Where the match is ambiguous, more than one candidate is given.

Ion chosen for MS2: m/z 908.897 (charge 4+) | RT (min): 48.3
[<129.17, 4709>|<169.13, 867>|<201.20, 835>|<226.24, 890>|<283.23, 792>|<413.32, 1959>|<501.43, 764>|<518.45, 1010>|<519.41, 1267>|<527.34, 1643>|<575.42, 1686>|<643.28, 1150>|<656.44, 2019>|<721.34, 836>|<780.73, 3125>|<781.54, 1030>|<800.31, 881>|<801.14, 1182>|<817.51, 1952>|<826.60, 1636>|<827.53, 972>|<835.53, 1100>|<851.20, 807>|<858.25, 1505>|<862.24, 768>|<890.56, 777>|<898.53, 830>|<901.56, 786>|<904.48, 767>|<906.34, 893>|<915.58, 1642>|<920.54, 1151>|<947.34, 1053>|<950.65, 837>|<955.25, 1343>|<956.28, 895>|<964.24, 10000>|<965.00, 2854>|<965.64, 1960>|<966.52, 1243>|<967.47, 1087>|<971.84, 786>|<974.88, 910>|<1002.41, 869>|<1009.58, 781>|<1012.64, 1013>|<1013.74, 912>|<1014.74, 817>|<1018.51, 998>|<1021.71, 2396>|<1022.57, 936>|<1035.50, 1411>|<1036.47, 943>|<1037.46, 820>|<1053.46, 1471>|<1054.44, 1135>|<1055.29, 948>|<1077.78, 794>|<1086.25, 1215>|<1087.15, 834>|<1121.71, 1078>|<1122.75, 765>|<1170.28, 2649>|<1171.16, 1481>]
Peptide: MEKGEPYMSIQPAEDPDDYDDGFSMKHTATAR (probable)
Molecular formula: C154H230N40O56S3
Calculated mass: 3631.5541 Da
Cleavages seen: 10 of 31
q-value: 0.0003
Source protein: SWI/SNF-related matrix-associated actin-dependent regulator of chromatin subfamily E member 1 (SMARCE1, Q969G3)
Species: Homo sapiens
Measured neutral mass: 3631.559 Da
Order not fixed by the main ion series: M1-Y7, M8-S9, I10-Q11, P16-S24, M25-K26, T28-R32
Identified fragments: 519.41 [y5], 656.44 [y6], 915.58 [y8], 964.24 [y17 2+], 1021.71 [y18 2+], 1086.25 [y19 2+], 1121.71 [y20 2+], 1170.28 [y21 2+], 780.73 [y21 3+], 835.53 [b7], 1053.46 [b9], 527.34 [b9 2+], 501.43 [y5-H2O], 898.53 [y8-NH3], 1012.64 [y18-H2O 2+], 1035.50 [b9-H2O], 575.42 [b5 or y10 2+], 904.48 [precursor-H2O 4+], 1054.44 [b9 iso1]

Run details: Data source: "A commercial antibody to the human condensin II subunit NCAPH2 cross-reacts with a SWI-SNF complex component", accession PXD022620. Sample source (organism): Homo sapiens. The study tests whether a commercial polyclonal anti-NCAPH2 antibody (B276) used to probe the condensin II interactome also pulls down SWI/SNF chromatin remodelling complex components. Immunoprecipitations from human HEK-293T nuclear lysates (crosslinked or not) with B276 were analysed by LC-MS/MS and scored against controls for enrichment. Experimental condition: extract: on-bead tryptic digest of immunoprecipitate; method: Orbitrap Fusion. Proteolysis was carried out with trypsin. Which fragmentation method? HCD. Expect fragment mass errors of up to 0.5 m/z.